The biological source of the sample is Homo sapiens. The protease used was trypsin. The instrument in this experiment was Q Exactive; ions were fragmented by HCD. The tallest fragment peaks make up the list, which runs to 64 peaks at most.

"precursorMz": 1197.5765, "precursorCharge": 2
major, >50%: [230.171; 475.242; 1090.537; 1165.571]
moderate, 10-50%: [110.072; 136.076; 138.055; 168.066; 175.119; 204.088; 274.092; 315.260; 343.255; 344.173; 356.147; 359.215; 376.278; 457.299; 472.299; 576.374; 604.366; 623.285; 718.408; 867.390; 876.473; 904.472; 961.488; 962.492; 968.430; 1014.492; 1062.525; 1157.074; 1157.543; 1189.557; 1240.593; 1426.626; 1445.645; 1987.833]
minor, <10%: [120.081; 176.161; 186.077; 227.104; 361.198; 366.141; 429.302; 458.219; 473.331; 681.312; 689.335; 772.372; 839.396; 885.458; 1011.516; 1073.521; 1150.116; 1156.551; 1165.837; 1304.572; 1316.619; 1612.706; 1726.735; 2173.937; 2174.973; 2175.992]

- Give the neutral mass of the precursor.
  2393.138 Da, the result of (m/z minus 1.00728) times 2.

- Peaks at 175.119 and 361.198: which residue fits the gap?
  The distance between the peaks is 186.079, which fits the residue mass of tryptophan (W), 186.079.

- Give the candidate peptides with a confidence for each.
  [TMT6plex]-LNFNGEGEPEELM[Oxidation]VDNWR
Chance of being right: 85%
Other candidates: nothing close

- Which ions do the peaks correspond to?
  175.119: y1; 361.198: y2; 475.242: y3; 689.335: y5; 343.255: b1; 457.299: b2; 604.366: b3; 718.408: b4; 904.472: b6; 961.488: b7; 1090.537: b8; 1316.619: b10; 344.173: y2-NH3; 458.219: y3-NH3; 772.372: y6-CH4SO; 885.458: y7-CH4SO; 1240.593: y10-CH4SO; 1073.521: b8-NH3; 315.260: a1; 429.302: a2; 576.374: a3; 876.473: a6; 1165.571: p-CH4SO 2+; 356.147: internal-EPE; 120.081: immonium F; 230.171: intact tag; 962.492: b7 iso1

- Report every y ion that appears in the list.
  y1, y2, y3 and y5.

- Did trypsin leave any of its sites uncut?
  None were missed.

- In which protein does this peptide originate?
  Carbonic anhydrase 2 (CA2, P00918), residues 228 to 245.